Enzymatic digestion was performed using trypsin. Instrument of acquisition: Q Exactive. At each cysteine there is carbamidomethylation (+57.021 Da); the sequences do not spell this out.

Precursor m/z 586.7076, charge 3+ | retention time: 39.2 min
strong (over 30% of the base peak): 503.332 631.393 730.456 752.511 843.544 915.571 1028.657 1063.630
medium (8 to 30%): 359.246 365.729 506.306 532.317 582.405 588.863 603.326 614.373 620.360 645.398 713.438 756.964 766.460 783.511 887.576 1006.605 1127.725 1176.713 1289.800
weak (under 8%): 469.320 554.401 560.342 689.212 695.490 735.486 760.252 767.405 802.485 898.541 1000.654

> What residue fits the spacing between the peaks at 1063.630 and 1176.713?
The gap is 113.083, which matches leucine or isoleucine (L/I), residue mass 113.084.

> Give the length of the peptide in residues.
A total of 15 residues.

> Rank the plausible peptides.
KVQLLLGYLVQSIKR
Match confidence: firm

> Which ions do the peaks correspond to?
503.332 (y4), 631.393 (y5), 730.456 (y6), 365.729 (y6++), 843.544 (y7), 1006.605 (y8), 1063.630 (y9), 532.317 (y9++), 1176.713 (y10), 588.863 (y10++), 1289.800 (y11), 645.398 (y11++), 469.320 (b4), 582.405 (b5), 695.490 (b6), 752.511 (b7), 915.571 (b8), 1028.657 (b9), 1127.725 (b10), 614.373 (y5-NH3), 713.438 (y6-NH3), 756.964 (y13-H2O++), 735.486 (b7-NH3), 898.541 (b8-NH3), 554.401 (a5), 887.576 (a8), 1000.654 (a9)